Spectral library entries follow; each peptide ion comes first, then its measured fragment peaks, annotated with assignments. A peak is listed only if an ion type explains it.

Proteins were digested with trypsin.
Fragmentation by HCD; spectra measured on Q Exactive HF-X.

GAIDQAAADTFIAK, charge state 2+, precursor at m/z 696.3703
[101.072,57.0] [a2]
[120.082,35.0] [F immonium]
[129.067,32.6] [b2]
[129.104,100.0] [y1-18]
[130.088,17.6] [y1-17]
[147.115,46.1] [y1]
[200.142,19.3] [y2-18]
[201.126,22.0] [y2-17]
[214.157,95.4] [a3]
[218.153,23.0] [y2]
[224.142,11.5] [b3-18]
[242.152,45.0] [b3]
[315.133,35.5] [int(DQA)]
[331.241,14.6] [y3]
[339.170,23.0] [b4-18]
[346.142,15.7] [int(DTF-18)]
[357.181,45.7] [b4]
[364.155,13.1] [int(DTF)]
[478.307,12.4] [y4]
[509.278,12.8] [y10-18^2]
[567.288,23.4] [y11-17^2]
[579.358,23.5] [y5]
[694.385,21.7] [y6]
[765.424,59.5] [y7]
[836.467,89.7] [y8]
[907.499,73.4] [y9]
[1018.528,18.6] [y10-17]
[1035.563,19.7] [y10]
[1133.572,11.6] [y11-17]
[1150.591,41.9] [y11]
ID confidence: 0.99

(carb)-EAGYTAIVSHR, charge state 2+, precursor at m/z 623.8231
[102.057,20.2] [E immonium]
[110.073,4.5] [H immonium]
[136.078,34.1] [Y immonium]
[145.063,21.9] [a1]
[173.058,70.7] [b1]
[173.095,6.2] [int(TA)]
[175.121,24.7] [y1]
[193.100,6.7] [int(GY-28)]
[221.094,3.8] [int(GY)]
[226.085,3.8] [b2-18]
[244.096,47.9] [b2]
[247.110,3.2] [int(YT-18)]
[265.121,4.9] [int(YT)]
[283.107,5.2] [b3-18]
[301.118,95.1] [b3]
[304.133,4.3] [int(GYT-18)]
[312.181,8.8] [y2]
[322.145,4.6] [int(GYT)]
[392.233,8.9] [y7^2]
[393.182,11.6] [int(AGYT)]
[399.216,41.8] [y3]
[473.764,6.5] [y8^2]
[493.275,4.4] [y9-18^2]
[498.285,51.4] [y4]
[502.276,13.6] [y9^2]
[528.791,6.3] [y10-18^2]
[537.795,20.1] [y10^2]
[547.220,14.9] [b5-18]
[565.231,6.1] [b5]
[611.371,45.4] [y5]
[614.814,4.6] [parent-18^2]
[618.259,16.3] [b6-18]
[682.409,64.1] [y6]
[766.424,2.9] [y7-17]
[783.457,100.0] [y7]
[946.522,22.8] [y8]
[1003.545,34.6] [y9]
[1074.585,29.2] [y10]
ID confidence: 0.90

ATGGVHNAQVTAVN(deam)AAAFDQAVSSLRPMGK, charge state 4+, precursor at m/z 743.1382
[101.073,9.9] [Q immonium]
[120.083,11.3] [F immonium]
[143.120,12.6] [int(AV-28)]
[145.099,24.7] [a2]
[155.083,5.5] [b2-18]
[159.078,7.1] [int(TG)]
[171.115,6.6] [int(AV)]
[173.094,36.6] [b2]
[183.115,8.4] [int(VT-18)]
[186.089,7.9] [int(NA)]
[187.073,5.4] [int(N(deam)A)]
[201.126,5.2] [int(VT)]
[204.137,8.3] [y2]
[212.105,5.5] [b3-18]
[214.122,7.4] [int(GGV)]
[258.112,15.8] [int(N(deam)AA)]
[329.149,15.1] [int(N(deam)AAA)]
[409.703,9.1] [b9-18^2]
[418.708,22.5] [b9^2]
[432.233,30.2] [y4]
[459.241,7.0] [b10-18^2]
[459.735,5.5] [b10-17^2]
[462.203,6.0] [int(AFDQ)]
[468.244,12.9] [b10^2]
[509.763,47.2] [b11-18^2]
[518.769,16.7] [b11^2]
[523.269,7.5] [b6]
[545.283,20.9] [b12-18^2]
[545.779,24.4] [b12-17^2]
[554.287,16.6] [b12^2]
[587.336,7.2] [y11^2]
[588.336,19.9] [y5]
[637.310,7.1] [b7]
[644.845,11.2] [y12^2]
[696.861,8.4] [b15^2]
[701.422,7.4] [y6]
[708.352,11.9] [b8]
[718.381,29.0] [y13^2]
[753.899,33.2] [y14^2]
[788.455,15.2] [y7]
[789.421,51.3] [y15^2]
[819.386,5.2] [b9-17]
[824.938,30.7] [y16^2]
[836.411,39.5] [b9]
[873.452,8.6] [y17-18^2]
[873.938,8.5] [y17-17^2]
[875.489,55.6] [y8]
[882.453,100.0] [y17^2]
[923.468,6.1] [y18-17^2]
[931.988,37.6] [y18^2]
[935.480,25.6] [b10]
[967.505,17.2] [y19^2]
[974.556,31.2] [y9]
[1018.032,14.2] [y20^2]
[1019.510,8.5] [b11-17]
[1036.523,8.3] [b11]
[1045.596,24.4] [y10]
[1089.555,9.2] [b12-18]
[1107.571,16.4] [b12]
[1173.659,19.6] [y11]
[1288.682,22.7] [y12]
[1435.755,18.3] [y13]
[1506.802,11.4] [y14]
ID confidence: 0.95

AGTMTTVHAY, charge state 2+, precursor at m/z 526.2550
[101.073,10.1] [a2]
[104.054,23.9] [M immonium]
[110.073,54.1] [H immonium]
[129.068,15.8] [b2]
[131.084,7.2] [int(GT-28)]
[136.078,11.3] [Y immonium]
[159.078,16.2] [int(GT)]
[181.111,3.6] [int(HA-28)]
[182.083,24.0] [y1]
[202.121,7.6] [a3]
[205.103,34.8] [int(TM-28)]
[209.106,24.4] [int(HA)]
[212.106,23.3] [b3-18]
[215.088,9.2] [int(TM-18)]
[230.117,58.0] [b3]
[233.099,14.2] [int(TM)]
[237.137,10.0] [int(VH)]
[253.122,23.2] [y2]
[308.177,5.9] [int(VHA)]
[338.186,15.5] [int(TVH)]
[343.148,7.2] [b4-18]
[372.172,4.0] [y3-18]
[390.182,85.4] [y3]
[402.694,9.5] [y7-18^2]
[409.225,8.0] [int(TVHA)]
[411.699,4.6] [y7^2]
[426.709,3.9] [b9-18^2]
[439.235,23.5] [int(TTVH)]
[453.219,31.0] [y8-18^2]
[481.730,36.0] [y9-18^2]
[489.251,15.2] [y4]
[517.250,7.5] [parent-18^2]
[590.299,33.8] [y5]
[644.315,8.6] [b7-18]
[673.336,8.8] [y6-18]
[691.350,100.0] [y6]
[781.375,5.6] [b8-18]
[804.386,5.3] [y7-18]
[822.396,29.3] [y7]
[923.439,4.1] [y8]
[980.458,8.9] [y9]
ID confidence: 0.99